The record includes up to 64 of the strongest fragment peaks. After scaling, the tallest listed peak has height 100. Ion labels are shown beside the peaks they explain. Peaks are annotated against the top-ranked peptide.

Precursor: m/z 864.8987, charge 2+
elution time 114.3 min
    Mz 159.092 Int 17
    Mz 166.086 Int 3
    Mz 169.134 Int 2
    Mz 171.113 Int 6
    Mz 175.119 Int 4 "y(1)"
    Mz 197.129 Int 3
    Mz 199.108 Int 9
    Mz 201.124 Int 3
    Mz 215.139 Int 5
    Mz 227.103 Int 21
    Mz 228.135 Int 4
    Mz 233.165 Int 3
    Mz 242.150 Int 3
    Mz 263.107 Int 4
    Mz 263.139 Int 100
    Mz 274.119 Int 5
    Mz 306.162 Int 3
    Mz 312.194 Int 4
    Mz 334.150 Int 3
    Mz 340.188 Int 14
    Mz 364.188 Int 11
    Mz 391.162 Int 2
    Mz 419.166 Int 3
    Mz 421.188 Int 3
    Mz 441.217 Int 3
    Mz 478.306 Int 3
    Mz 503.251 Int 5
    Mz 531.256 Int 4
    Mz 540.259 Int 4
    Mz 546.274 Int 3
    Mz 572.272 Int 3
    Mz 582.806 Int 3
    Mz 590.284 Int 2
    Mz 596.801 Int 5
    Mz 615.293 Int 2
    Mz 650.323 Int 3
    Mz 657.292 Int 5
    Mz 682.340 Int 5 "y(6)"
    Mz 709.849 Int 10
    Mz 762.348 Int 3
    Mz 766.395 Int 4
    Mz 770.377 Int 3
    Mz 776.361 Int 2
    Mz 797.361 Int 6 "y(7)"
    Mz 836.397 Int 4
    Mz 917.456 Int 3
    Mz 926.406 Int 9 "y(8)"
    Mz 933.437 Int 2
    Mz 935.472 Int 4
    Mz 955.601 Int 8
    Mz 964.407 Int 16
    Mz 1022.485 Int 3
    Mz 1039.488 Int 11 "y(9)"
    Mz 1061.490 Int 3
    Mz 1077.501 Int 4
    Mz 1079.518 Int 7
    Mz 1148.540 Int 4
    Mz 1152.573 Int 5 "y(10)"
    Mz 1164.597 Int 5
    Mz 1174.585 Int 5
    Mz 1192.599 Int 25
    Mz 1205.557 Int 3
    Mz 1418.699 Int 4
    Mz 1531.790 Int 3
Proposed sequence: ADFDQLLEDMSAAFR, 90%
Modified residues: none | Backbone bonds with an ion: 6 of 14 | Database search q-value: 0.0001 | Source protein: H(+)-transporting two-sector ATPase (100037424, A1E9B3) | Organism: Bombyx mori | Neutral mass: 1727.783 Da | Order not fixed by the main ion series: A1-Q5, M10-F14

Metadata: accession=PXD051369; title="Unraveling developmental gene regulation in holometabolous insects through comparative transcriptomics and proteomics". The specimen is from Bombyx mori. Recorded for this sample: material: whole animal; time: egg, freshly laid (white); stage: egg. The peptides come from proteins digested with trypsin. Acquisition: HCD on Orbitrap Exploris 480.